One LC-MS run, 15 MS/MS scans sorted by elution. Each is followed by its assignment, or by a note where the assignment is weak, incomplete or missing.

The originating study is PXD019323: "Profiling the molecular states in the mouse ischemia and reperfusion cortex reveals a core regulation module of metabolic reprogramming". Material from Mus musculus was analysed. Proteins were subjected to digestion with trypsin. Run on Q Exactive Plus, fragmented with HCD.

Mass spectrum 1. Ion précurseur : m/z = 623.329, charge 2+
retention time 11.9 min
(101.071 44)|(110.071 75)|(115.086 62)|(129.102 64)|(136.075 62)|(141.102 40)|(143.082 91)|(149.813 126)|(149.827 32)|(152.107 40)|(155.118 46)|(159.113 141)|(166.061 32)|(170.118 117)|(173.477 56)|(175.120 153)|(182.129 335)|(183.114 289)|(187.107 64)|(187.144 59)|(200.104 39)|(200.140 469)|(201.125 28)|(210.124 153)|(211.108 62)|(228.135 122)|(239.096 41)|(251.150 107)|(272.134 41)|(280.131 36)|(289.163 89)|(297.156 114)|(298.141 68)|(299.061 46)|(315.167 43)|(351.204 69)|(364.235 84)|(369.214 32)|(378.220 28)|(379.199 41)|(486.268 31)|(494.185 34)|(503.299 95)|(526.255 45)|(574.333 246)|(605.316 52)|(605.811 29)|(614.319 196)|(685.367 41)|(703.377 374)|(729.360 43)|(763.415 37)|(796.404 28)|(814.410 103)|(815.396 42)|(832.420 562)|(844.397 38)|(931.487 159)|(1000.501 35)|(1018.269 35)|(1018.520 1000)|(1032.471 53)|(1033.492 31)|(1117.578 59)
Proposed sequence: QVSVEEAK[hydroxyisobutyryl]NR
Confidence: 90%
Fragment annotation: 1018.520 = y8, 832.420 = y6, 200.140 = a2, 703.377 = y5, 574.333 = y4, 614.319 = precursor-18^2, 931.487 = y7, 210.124 = b2-18, 175.120 = y1, 159.113 = internal-VS-28, 228.135 = b2, 297.156 = b3-18, 814.410 = y6-18, 503.299 = y3, 289.163 = y2, 298.141 = b3-17, 187.107 = internal-VS, 211.108 = b2-17, 526.255 = b5-17, 101.071 = a1, 315.167 = b3, 815.396 = y6-17, 685.367 = y5-18, 272.134 = y2-17, 1000.501 = y8-18, 486.268 = y3-17

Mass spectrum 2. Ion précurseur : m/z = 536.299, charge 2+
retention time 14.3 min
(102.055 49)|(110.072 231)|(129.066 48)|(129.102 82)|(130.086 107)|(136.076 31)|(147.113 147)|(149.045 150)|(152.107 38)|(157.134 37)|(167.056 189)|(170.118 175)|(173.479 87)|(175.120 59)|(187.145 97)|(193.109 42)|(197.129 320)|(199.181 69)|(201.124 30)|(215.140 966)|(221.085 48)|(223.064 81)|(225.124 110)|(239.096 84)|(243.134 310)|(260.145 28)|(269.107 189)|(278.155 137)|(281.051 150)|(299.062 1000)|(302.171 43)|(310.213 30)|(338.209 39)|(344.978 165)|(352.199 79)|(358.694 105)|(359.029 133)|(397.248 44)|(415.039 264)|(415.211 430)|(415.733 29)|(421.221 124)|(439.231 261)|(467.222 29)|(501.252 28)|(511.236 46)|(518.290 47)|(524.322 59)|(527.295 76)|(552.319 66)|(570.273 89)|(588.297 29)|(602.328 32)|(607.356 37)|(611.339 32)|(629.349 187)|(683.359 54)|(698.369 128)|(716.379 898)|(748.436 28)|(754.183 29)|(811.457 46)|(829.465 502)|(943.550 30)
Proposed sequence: ELISK[hydroxyisobutyryl]HMK
Confidence: 90%
Fragment annotation: 215.140 = a2, 716.379 = y5, 829.465 = y6, 415.211 = y3, 243.134 = b2, 439.231 = internal-SK[hydroxyisobutyryl]H, 110.072 = immonium H, 269.107 = internal-HM, 629.349 = y4, 147.113 = y1, 278.155 = y2, 698.369 = y5-18, 421.221 = internal-SK[hydroxyisobutyryl]H-18, 225.124 = b2-18, 130.086 = y1-17, 358.694 = y5^2, 570.273 = internal-SK[hydroxyisobutyryl]HM, 129.102 = y1-18, 352.199 = internal-K[hydroxyisobutyryl]H, 527.295 = precursor-18^2, 552.319 = internal-ISK[hydroxyisobutyryl]H, 102.055 = a1, 811.457 = y6-18, 302.171 = internal-SK[hydroxyisobutyryl], 338.209 = b3-18, 611.339 = y4-18, 201.124 = internal-IS, 260.145 = y2-18

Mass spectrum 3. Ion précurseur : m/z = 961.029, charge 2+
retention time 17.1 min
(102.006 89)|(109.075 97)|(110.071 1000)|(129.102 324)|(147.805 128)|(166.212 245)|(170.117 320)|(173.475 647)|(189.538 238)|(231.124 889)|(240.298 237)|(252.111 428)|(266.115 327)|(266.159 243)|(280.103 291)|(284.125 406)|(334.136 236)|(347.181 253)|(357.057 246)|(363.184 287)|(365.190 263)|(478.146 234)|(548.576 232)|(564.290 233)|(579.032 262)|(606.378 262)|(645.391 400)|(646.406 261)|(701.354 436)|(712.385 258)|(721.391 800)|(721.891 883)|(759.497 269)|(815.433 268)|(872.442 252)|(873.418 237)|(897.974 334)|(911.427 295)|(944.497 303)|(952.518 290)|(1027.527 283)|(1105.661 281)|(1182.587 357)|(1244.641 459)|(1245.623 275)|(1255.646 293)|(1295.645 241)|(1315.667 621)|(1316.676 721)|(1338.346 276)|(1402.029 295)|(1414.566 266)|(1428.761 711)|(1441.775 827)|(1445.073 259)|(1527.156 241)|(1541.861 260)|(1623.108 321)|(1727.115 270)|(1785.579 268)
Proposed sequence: KHNLLASK[hydroxyisobutyryl]EIHQFNR
Confidence: 90%
Fragment annotation: 110.071 = immonium H, 1316.676 = y10 13C, 1428.761 = y11, 1315.667 = y10, 1244.641 = y9, 701.354 = y5, 952.518 = precursor-17^2, 363.184 = b3-17, 606.378 = b5, 1541.861 = y12, 266.159 = b2, 564.290 = y4

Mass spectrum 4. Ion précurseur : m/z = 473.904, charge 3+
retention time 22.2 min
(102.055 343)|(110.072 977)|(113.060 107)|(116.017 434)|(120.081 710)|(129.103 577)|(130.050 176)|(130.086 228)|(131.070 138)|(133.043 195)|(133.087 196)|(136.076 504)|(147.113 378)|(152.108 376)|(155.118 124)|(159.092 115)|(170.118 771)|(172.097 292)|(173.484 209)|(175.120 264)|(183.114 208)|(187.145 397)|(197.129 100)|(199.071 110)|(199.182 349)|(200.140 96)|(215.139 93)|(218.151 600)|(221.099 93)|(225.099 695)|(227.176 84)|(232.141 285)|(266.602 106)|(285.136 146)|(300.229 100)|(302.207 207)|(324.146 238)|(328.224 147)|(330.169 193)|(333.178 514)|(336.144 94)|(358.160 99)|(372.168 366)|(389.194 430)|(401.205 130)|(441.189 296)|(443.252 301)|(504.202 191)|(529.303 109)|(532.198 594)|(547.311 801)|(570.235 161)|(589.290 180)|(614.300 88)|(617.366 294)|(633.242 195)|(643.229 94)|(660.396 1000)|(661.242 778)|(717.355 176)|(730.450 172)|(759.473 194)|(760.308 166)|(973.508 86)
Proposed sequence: HSFC[Carbamidomethyl]EVLK[hydroxyisobutyryl]DAK
Confidence: 90%
Fragment annotation: 660.396 = y5, 110.072 = immonium H, 547.311 = y4, 661.242 = b5, 120.081 = immonium F, 225.099 = b2, 218.151 = y2, 532.198 = b4, 129.103 = y1-18, 333.178 = y3, 147.113 = y1, 372.168 = b3, 102.055 = immonium E, 443.252 = internal-LK[hydroxyisobutyryl]D, 130.086 = y1-17, 133.043 = immonium C(cam), 330.169 = internal-K[hydroxyisobutyryl]D, 504.202 = a4, 760.308 = b6, 328.224 = internal-LK[hydroxyisobutyryl], 401.205 = internal-K[hydroxyisobutyryl]DA, 529.303 = y4-18, 266.602 = b4^2, 300.229 = internal-LK[hydroxyisobutyryl]-28, 200.140 = y2-18, 643.229 = b5-18

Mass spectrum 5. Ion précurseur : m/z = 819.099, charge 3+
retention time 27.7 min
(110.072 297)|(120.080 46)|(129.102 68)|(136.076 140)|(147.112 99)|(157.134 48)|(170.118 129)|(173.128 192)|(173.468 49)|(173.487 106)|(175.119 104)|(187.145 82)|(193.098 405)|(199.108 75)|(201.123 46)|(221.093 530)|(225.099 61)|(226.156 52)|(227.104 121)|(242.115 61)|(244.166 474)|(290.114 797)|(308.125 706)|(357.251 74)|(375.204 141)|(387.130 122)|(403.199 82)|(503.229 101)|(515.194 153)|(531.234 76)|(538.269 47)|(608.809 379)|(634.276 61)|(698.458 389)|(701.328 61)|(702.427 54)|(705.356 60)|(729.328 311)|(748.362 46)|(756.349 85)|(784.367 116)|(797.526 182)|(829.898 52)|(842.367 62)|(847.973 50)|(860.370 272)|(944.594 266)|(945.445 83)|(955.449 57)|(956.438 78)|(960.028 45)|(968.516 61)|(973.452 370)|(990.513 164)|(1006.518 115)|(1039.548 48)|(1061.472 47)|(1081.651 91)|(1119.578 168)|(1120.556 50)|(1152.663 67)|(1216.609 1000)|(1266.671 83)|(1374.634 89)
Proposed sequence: AISHEHSPSDLEAHFVPLVK[hydroxyisobutyryl]R
Confidence: 40%
Fragment annotation: 244.166 = a3, 698.458 = y5, 110.072 = immonium H, 944.594 = y7, 797.526 = y6, 175.119 = y1, 1081.651 = y8, 1374.634 = b13, 756.349 = b14^2, 531.234 = b10^2, 157.134 = a2, 538.269 = b5, 1061.472 = b10, 120.080 = immonium F

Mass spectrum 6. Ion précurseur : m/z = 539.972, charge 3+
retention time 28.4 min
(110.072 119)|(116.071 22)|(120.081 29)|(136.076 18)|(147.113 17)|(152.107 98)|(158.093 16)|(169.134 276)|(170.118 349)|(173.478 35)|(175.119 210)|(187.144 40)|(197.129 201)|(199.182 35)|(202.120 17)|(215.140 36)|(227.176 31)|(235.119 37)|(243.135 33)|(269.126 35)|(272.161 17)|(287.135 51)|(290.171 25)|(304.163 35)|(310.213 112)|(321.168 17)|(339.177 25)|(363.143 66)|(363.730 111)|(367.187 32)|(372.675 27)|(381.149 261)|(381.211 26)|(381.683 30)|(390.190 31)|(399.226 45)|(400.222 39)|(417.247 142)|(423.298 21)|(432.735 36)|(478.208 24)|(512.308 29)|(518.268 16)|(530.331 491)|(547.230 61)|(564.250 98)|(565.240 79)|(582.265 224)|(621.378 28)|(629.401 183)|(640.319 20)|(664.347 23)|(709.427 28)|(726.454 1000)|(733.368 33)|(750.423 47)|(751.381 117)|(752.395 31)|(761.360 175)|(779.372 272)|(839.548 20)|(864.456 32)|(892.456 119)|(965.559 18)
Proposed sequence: DQHPSK[hydroxyisobutyryl]IPVIIER
Confidence: 90%
Fragment annotation: 726.454 = y6, 530.331 = y4, 169.134 = internal-PV-28, 779.372 = b6, 381.149 = b3, 175.119 = y1, 197.129 = internal-PV, 629.401 = y5, 761.360 = b6-18, 417.247 = y3, 892.456 = b7, 110.072 = immonium H, 751.381 = a6, 310.213 = internal-IPV, 363.730 = y6^2, 565.240 = b5, 363.143 = b3-18, 547.230 = b5-18, 287.135 = y2-17, 399.226 = internal-PSK[hydroxyisobutyryl], 400.222 = y3-17, 235.119 = internal-HP, 215.140 = internal-IE-28, 304.163 = y2, 199.182 = internal-II-28, 243.135 = internal-IE, 864.456 = a7, 227.176 = internal-II, 390.190 = b6^2, 512.308 = internal-PSK[hydroxyisobutyryl]I, 709.427 = y6-17, 478.208 = b4, 423.298 = internal-IPVI, 158.093 = y1-17

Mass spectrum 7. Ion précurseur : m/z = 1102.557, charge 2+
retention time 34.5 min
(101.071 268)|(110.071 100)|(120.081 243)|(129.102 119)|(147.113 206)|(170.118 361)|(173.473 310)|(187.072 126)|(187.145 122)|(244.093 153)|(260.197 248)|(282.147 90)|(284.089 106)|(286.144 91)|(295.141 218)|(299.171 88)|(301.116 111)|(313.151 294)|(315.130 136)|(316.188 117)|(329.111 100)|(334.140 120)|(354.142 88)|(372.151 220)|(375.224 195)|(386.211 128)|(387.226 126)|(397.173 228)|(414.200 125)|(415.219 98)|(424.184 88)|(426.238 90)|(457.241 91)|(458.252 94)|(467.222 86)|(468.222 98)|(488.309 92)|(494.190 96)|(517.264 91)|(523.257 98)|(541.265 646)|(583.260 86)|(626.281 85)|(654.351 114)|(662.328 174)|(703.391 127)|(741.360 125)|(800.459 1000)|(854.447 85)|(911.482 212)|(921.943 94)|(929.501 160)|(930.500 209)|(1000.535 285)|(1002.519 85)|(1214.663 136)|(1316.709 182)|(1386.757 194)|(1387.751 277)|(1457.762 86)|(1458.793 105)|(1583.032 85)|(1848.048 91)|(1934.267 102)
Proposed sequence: ADQGLDFAATK[hydroxyisobutyryl]AEPSQLDIK
Confidence: 90%
Fragment annotation: 800.459 = y7, 541.265 = internal-PSQLD, 313.151 = internal-PSQ, 1000.535 = y9, 1387.751 = y12 13C, 101.071 = immonium Q, 260.197 = y2, 120.081 = immonium F, 372.151 = b4, 295.141 = internal-PSQ-18, 911.482 = y8-18, 147.113 = y1, 375.224 = y3, 1386.757 = y12, 929.501 = y8, 315.130 = b3, 1214.663 = y10, 703.391 = y6, 187.072 = b2, 387.226 = internal-ATK[hydroxyisobutyryl], 414.200 = internal-DQGL, 334.140 = internal-DFA, 129.102 = y1-18, 654.351 = internal-PSQLDI, 301.116 = internal-DQG, 415.219 = internal-K[hydroxyisobutyryl]AE, 488.309 = y4, 426.238 = internal-PSQL, 299.171 = internal-QGL, 354.142 = b4-18, 467.222 = b5-18

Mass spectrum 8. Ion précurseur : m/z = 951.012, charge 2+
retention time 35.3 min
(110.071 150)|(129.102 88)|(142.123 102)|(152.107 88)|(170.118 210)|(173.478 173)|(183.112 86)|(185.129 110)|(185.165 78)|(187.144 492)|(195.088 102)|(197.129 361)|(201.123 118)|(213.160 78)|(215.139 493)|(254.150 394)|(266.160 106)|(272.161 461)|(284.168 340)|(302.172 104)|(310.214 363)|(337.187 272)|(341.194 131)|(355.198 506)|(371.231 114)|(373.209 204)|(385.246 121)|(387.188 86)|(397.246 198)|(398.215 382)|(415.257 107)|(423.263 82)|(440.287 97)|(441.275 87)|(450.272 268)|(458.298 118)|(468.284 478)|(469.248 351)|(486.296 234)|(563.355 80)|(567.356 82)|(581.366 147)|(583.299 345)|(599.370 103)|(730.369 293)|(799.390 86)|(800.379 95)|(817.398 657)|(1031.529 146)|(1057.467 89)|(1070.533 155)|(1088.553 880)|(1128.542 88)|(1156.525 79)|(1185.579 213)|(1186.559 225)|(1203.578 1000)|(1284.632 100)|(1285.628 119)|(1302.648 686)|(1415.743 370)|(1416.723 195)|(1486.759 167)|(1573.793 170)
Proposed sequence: LTLSALVDGK[hydroxyisobutyryl]SFNAGGHK
Confidence: 90%
Fragment annotation: 1203.578 = y11, 1088.553 = y10, 1302.648 = y12, 817.398 = y8, 215.139 = b2, 187.144 = a2, 468.284 = b5-18, 272.161 = internal-GK[hydroxyisobutyryl], 398.215 = y4, 1415.743 = y13, 310.214 = b3-18, 197.129 = b2-18, 469.248 = y5, 583.299 = y6, 284.168 = y2, 730.369 = y7, 486.296 = b5, 1186.559 = y11-17, 1185.579 = y11-18, 373.209 = internal-TLSA, 397.246 = b4-18, 1573.793 = y15, 1486.759 = y14, 1070.533 = y10-18, 110.071 = immonium H, 581.366 = b6-18, 1031.529 = y9, 341.194 = y3, 385.246 = internal-LSAL, 1285.628 = y12-17, 458.298 = a5, 201.123 = internal-LS, 371.231 = internal-SALV, 185.129 = internal-AL, 415.257 = b4, 266.160 = y2-18, 302.172 = internal-K[hydroxyisobutyryl]S, 599.370 = b6, 195.088 = internal-GH, 1284.632 = y12-18, 800.379 = y8-17, 129.102 = y1-18, 799.390 = y8-18, 387.188 = internal-DGK[hydroxyisobutyryl], 183.112 = internal-LS-18, 213.160 = internal-LV, 185.165 = internal-LV-28

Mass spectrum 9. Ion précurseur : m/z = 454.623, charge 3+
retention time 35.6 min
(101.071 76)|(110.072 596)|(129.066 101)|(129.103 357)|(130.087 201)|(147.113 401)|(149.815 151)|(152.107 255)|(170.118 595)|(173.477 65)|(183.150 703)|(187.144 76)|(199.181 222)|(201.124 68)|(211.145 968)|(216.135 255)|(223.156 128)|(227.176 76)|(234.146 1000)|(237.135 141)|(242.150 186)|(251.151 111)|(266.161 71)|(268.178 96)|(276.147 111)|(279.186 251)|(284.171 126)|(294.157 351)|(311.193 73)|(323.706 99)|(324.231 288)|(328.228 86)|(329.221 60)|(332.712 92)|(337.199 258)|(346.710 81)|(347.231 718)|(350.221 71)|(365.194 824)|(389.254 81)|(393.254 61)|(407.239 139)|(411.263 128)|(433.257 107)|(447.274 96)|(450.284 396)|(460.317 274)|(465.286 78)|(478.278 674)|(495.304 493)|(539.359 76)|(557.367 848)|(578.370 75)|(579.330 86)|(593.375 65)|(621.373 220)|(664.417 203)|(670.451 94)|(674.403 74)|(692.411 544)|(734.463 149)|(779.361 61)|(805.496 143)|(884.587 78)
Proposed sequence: AGVHIK[hydroxyisobutyryl]LPLLSK
Confidence: 90%
Fragment annotation: 234.146 = y2, 211.145 = internal-LP, 557.367 = y5, 365.194 = b4, 347.231 = y3, 183.150 = internal-LP-28, 478.278 = b5, 110.072 = immonium H, 692.411 = b6, 147.113 = y1, 450.284 = a5, 129.103 = y1-18, 294.157 = internal-GVH, 324.231 = internal-LPL, 460.317 = y4, 337.199 = a4, 216.135 = y2-18, 279.186 = y5^2, 199.181 = internal-LL-28, 664.417 = a6, 130.087 = y1-17, 805.496 = b7, 237.135 = internal-VH, 407.239 = internal-GVHI, 411.263 = internal-PLLS, 223.156 = internal-HI-28, 251.151 = internal-HI, 129.066 = b2, 670.451 = y6, 346.710 = b6^2, 884.587 = y7, 465.286 = internal-HIK[hydroxyisobutyryl], 227.176 = internal-LL, 539.359 = y5-18, 101.071 = a2, 578.370 = internal-HIK[hydroxyisobutyryl]L, 674.403 = b6-18, 350.221 = internal-VHI, 201.124 = internal-LS, 329.221 = y3-18

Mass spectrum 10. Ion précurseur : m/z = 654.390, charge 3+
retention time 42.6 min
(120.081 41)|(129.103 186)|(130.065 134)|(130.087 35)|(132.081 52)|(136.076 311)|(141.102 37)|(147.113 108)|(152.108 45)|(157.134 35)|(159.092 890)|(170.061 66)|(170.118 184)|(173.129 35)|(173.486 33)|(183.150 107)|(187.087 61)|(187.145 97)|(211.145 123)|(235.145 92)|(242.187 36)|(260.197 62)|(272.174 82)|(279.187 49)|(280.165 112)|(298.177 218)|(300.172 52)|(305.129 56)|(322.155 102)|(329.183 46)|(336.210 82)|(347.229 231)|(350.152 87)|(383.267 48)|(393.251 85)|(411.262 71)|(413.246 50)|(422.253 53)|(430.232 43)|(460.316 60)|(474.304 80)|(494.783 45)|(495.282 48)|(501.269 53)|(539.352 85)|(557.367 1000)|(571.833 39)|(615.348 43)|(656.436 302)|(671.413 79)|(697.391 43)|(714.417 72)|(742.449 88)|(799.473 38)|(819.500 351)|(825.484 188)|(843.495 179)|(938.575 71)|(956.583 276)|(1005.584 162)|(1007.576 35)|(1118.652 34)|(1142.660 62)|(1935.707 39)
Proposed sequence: KLTNK[hydroxyisobutyryl]ATLWYVPLSLK
Confidence: 70%
Other candidates: K[hydroxyisobutyryl]LTNKATLWYVPLSLK - 20%
The doubt is over which residue is modified.
Fragment annotation under the best match: 557.367 = y5, 159.092 = immonium W, 819.500 = y7, 136.076 = immonium Y, 656.436 = y6, 956.583 = b8, 347.229 = y3, 298.177 = internal-PLS, 825.484 = b7-18, 129.103 = y1-18, 843.495 = b7, 1005.584 = y8, 211.145 = internal-PL, 280.165 = internal-PLS-18, 147.113 = y1, 183.150 = internal-PL-28, 322.155 = internal-WY-28, 742.449 = b6, 350.152 = internal-WY, 539.352 = y5-18, 336.210 = b5^2, 671.413 = b5, 938.575 = b8-18, 411.262 = internal-PLSL, 260.197 = y2, 1142.660 = b9, 460.316 = y4, 501.269 = internal-TNK[hydroxyisobutyryl]A, 422.253 = b7^2, 300.172 = internal-LW, 413.246 = b7-18^2, 279.187 = y5^2, 495.282 = y8-17^2 13C, 329.183 = internal-NK[hydroxyisobutyryl], 494.783 = y8-17^2, 430.232 = internal-TNK[hydroxyisobutyryl], 571.833 = b9^2, 242.187 = b2, 130.087 = y1-17

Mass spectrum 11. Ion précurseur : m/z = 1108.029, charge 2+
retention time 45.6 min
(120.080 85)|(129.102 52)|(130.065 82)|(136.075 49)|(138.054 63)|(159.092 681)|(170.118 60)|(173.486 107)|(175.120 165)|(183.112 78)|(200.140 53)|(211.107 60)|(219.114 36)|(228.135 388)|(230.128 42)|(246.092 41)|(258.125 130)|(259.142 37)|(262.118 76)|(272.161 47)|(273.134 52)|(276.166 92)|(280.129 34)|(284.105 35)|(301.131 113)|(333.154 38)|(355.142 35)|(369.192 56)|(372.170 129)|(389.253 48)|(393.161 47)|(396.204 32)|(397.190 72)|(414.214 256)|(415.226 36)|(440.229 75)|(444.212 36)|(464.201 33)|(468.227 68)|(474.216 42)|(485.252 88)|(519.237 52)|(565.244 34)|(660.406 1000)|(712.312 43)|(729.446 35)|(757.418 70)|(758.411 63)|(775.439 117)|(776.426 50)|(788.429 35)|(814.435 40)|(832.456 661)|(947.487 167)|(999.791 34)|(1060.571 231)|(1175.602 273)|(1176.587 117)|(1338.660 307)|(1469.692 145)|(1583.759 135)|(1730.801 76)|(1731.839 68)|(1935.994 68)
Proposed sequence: LNWAFNMYDLDGDGK[hydroxyisobutyryl]ITR
Confidence: 90%
Fragment annotation: 660.406 = y5, 159.092 = immonium W, 832.456 = y7, 228.135 = b2, 1338.660 = y11, 1175.602 = y10, 414.214 = b3, 1060.571 = y9, 947.487 = y8, 175.120 = y1, 1469.692 = y12, 1583.759 = y13, 258.125 = internal-WA, 372.170 = internal-NWA, 775.439 = y6, 301.131 = internal-NW, 276.166 = y2, 485.252 = b4, 120.080 = immonium F, 262.118 = internal-FN, 1730.801 = y14, 397.190 = b3-17, 757.418 = y6-18, 468.227 = b4-17, 758.411 = y6-17, 211.107 = b2-17, 200.140 = a2, 519.237 = internal-NWAF, 273.134 = internal-NW-28, 136.075 = immonium Y, 389.253 = y3, 272.161 = internal-GK[hydroxyisobutyryl], 393.161 = internal-FNM, 230.128 = internal-WA-28, 246.092 = internal-NM, 814.435 = y7-18, 333.154 = internal-AFN, 259.142 = y2-17, 219.114 = internal-AF, 444.212 = internal-GDGK[hydroxyisobutyryl], 464.201 = internal-AFNM, 396.204 = b3-18

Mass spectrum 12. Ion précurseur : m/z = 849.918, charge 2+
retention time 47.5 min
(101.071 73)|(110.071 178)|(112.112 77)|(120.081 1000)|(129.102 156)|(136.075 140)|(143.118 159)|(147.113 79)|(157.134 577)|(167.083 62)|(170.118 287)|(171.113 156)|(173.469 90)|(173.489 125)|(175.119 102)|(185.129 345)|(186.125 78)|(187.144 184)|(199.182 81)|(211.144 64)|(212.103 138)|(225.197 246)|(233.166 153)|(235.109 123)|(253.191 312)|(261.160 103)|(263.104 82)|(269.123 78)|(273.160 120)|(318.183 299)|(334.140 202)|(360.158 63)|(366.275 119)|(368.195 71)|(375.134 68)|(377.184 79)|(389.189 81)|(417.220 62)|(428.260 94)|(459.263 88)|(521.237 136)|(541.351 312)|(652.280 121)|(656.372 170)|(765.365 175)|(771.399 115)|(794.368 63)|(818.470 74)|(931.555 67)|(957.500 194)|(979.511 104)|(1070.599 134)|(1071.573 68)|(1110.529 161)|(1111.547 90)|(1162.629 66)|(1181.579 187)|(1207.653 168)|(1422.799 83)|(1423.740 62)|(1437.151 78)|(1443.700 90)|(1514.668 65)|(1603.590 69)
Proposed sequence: AIADFAMK[hydroxyisobutyryl]LMDQMK
Confidence: 90%
Fragment annotation: 120.081 = immonium F, 157.134 = a2, 185.129 = b2, 334.140 = internal-ADF, 1181.579 = y9, 765.365 = y6, 1110.529 = y8, 129.102 = y1-18, 521.237 = y4, 652.280 = y5, 979.511 = y7, 459.263 = internal-MK[hydroxyisobutyryl]L, 389.189 = y3-17, 147.113 = y1, 101.071 = immonium Q, 375.134 = internal-MDQ, 360.158 = internal-LMD, 417.220 = internal-AMK[hydroxyisobutyryl]

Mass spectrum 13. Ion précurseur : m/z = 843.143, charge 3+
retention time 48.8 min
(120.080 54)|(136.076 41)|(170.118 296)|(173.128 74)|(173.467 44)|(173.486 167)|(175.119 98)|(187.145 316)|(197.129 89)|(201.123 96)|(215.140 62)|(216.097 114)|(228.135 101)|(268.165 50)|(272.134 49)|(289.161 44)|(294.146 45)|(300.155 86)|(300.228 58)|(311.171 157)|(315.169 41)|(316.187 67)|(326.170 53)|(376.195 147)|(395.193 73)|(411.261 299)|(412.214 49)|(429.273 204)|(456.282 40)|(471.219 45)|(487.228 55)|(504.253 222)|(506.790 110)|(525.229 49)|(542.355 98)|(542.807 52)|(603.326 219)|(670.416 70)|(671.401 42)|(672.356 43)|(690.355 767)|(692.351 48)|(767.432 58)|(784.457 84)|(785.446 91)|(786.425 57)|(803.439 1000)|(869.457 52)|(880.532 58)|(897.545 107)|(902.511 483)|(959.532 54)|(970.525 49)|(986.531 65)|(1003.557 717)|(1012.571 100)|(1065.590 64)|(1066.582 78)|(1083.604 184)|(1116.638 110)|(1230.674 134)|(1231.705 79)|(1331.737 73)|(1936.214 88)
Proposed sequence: ITK[hydroxyisobutyryl]LQNLDALTNLTVLSVQSNR
Confidence: 90%
Fragment annotation: 803.439 = y7, 690.355 = y6, 1003.557 = y9, 902.511 = y8, 187.145 = a2, 411.261 = b3-18, 504.253 = y4, 603.326 = y5, 429.273 = b3, 1083.604 = b9, 376.195 = y3, 1230.674 = y11, 216.097 = internal-TN, 506.790 = b8^2, 1116.638 = y10, 897.545 = b7, 228.135 = internal-NL, 1012.571 = b8, 542.355 = b4, 175.119 = y1, 201.123 = internal-TV, 197.129 = b2-18, 300.155 = internal-LDA, 784.457 = b6, 1066.582 = b9-17, 173.128 = internal-TV-28, 1331.737 = y12, 670.416 = b5, 316.187 = internal-TK[hydroxyisobutyryl], 986.531 = y9-17, 1065.590 = b9-18, 215.140 = b2, 767.432 = b6-17, 786.425 = y7-17, 487.228 = y4-17, 272.134 = y2-17, 471.219 = internal-QNLD, 289.161 = y2, 315.169 = internal-SVQ, 456.282 = internal-K[hydroxyisobutyryl]LQ

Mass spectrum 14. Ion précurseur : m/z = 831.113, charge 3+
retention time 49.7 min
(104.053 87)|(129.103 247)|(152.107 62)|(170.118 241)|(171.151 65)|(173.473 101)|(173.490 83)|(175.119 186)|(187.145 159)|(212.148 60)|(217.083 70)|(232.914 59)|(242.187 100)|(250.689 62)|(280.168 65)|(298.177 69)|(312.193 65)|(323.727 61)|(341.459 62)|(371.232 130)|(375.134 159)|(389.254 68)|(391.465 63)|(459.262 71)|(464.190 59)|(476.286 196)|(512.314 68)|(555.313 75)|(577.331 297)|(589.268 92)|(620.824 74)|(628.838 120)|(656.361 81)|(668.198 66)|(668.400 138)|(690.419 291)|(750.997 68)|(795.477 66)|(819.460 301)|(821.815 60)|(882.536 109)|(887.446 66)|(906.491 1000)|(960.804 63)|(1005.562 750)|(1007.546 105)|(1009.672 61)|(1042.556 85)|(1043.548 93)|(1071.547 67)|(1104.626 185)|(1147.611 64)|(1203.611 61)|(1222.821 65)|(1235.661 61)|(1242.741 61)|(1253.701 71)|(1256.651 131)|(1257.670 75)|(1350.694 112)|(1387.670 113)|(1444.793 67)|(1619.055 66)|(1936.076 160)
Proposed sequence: LKEPSIK[hydroxyisobutyryl]C[Carbamidomethyl]VDMVVSELTSTIR
Confidence: 90%
Fragment annotation: 906.491 = y8, 1005.562 = y9, 819.460 = y7, 577.331 = y5, 690.419 = y6, 476.286 = y4, 175.119 = y1, 1104.626 = y10, 375.134 = internal-C[Carbamidomethyl]VD, 668.400 = b6, 1256.651 = b10, 371.232 = b3, 628.838 = b10^2, 1387.670 = b11, 1350.694 = y12, 882.536 = b7, 242.187 = b2, 589.268 = internal-K[hydroxyisobutyryl]C[Carbamidomethyl]VD, 104.053 = immonium M, 1042.556 = b8, 555.313 = b5, 459.262 = y4-17, 217.083 = internal-SE, 298.177 = internal-PSI, 389.254 = y3, 280.168 = y5-18^2, 1235.661 = y11

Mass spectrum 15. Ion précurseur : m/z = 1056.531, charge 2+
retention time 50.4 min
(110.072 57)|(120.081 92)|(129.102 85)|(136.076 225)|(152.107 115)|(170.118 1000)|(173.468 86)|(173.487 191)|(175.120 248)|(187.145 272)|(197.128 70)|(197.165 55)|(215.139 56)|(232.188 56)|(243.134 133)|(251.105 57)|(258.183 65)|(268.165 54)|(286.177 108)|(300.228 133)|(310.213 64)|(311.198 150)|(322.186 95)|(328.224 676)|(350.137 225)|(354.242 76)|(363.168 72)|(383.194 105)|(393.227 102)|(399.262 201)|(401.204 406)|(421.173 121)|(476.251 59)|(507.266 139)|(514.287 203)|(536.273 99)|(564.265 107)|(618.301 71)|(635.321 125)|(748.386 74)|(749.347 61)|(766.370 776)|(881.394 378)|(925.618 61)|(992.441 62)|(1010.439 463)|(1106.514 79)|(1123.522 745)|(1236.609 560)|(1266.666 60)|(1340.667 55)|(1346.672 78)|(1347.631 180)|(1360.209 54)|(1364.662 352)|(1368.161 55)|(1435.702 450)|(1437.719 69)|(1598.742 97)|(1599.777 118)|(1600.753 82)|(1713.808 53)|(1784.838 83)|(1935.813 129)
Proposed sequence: IK[hydroxyisobutyryl]ADYAQLLEDMQNAFR
Confidence: 90%
Fragment annotation: 766.370 = y6, 1123.522 = y9, 328.224 = b2, 1236.609 = y10, 1010.439 = y8, 1435.702 = y12, 401.204 = internal-K[hydroxyisobutyryl]AD, 881.394 = y7, 1364.662 = y11, 175.120 = y1, 350.137 = internal-ADY, 136.076 = immonium Y, 514.287 = b4, 399.262 = b3, 1347.631 = y11-17, 311.198 = b2-17, 507.266 = y4, 243.134 = internal-LE, 300.228 = a2, 635.321 = y5, 421.173 = internal-ADYA, 286.177 = internal-K[hydroxyisobutyryl]A, 564.265 = internal-K[hydroxyisobutyryl]ADY, 393.227 = y3, 1598.742 = y13, 322.186 = y2, 120.081 = immonium F, 1784.838 = y15, 1106.514 = y9-17, 1346.672 = b11, 748.386 = b6, 363.168 = internal-YAQ, 618.301 = y5-17, 258.183 = internal-K[hydroxyisobutyryl]A-28, 310.213 = b2-18, 992.441 = y8-18, 749.347 = y6-17, 476.251 = internal-YAQL, 215.139 = internal-LE-28, 1713.808 = y14